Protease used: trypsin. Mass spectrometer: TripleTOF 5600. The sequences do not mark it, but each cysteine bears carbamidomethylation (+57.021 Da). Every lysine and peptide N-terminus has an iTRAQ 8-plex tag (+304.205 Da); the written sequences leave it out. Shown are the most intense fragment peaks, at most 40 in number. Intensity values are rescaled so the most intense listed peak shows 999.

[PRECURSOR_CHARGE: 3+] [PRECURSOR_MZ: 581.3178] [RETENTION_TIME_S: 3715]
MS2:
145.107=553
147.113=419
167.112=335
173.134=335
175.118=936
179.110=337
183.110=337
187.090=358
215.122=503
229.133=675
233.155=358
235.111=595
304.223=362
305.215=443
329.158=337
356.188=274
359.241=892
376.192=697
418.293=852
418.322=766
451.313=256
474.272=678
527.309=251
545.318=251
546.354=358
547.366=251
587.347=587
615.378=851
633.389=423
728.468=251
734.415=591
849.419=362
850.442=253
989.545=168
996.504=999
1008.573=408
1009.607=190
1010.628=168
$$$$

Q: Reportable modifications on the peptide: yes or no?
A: No, nothing to report.

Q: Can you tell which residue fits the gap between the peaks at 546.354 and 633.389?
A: With a residue mass of 87.032, serine (S) matches the gap of 87.035.

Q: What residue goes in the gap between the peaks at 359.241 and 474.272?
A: The two peaks differ by 115.031; this matches aspartate (D), residue mass 115.027.

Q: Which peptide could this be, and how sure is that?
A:
* LQSLFDFIDIAR (confidence 99%)

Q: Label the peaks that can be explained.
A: y(1) 175.12; y(2)-NH3 229.13; y(3) 359.24; b(1) 418.29; y(4) 474.27; b(2) 546.35; y(5) 587.35; b(3)-H2O 615.38; b(3) 633.39; b(4)-H2O 728.47; y(6) 734.42; y(8) 996.50; b(6) 1008.57